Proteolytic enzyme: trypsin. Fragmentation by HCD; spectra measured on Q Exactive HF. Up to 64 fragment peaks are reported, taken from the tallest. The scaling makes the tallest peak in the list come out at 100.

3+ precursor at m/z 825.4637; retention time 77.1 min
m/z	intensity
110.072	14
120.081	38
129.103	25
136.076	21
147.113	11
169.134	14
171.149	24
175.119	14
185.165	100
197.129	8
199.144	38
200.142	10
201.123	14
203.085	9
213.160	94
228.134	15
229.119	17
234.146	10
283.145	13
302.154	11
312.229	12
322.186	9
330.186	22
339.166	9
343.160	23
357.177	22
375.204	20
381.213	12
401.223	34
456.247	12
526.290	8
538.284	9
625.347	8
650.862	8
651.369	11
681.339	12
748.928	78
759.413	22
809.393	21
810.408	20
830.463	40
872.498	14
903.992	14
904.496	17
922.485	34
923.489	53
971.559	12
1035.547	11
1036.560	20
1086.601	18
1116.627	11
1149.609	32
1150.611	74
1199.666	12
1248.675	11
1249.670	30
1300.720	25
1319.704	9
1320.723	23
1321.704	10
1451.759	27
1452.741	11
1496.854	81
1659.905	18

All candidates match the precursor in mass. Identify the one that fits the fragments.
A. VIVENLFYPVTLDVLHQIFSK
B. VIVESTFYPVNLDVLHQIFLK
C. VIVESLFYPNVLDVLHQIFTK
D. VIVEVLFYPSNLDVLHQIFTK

A
b and y ions matched: 17 for A, 4 for B, 3 for C and 3 for D.

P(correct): 99%
Fragment ions:
110.07	imm H
120.08	imm F
129.10	y(1)-H2O
136.08	imm Y
147.11	y(1)
169.13	internal PV-CO
185.17	a(2)
197.13	internal PV
201.12	internal VT
213.16	b(2)
228.13	internal NL
229.12	internal VE
234.15	y(2)
312.23	b(3)
339.17	internal ENL-H2O
343.16	internal VEN
357.18	internal ENL
375.20	internal NLF
381.21	y(3)
456.25	internal IVEN
526.29	internal PVTLD
538.28	b(5)-NH3
650.86	y(11)^2+
651.37	b(6)-NH3
748.93	y(13)^2+
759.41	y(6)
830.46	y(14)^2+
872.50	y(7)
903.99	y(15)^2+
904.50	y(15)^2+ M+1
971.56	y(8)
1086.60	y(9)
1199.67	y(10)
1300.72	y(11)
1496.85	y(13)
1659.91	y(14)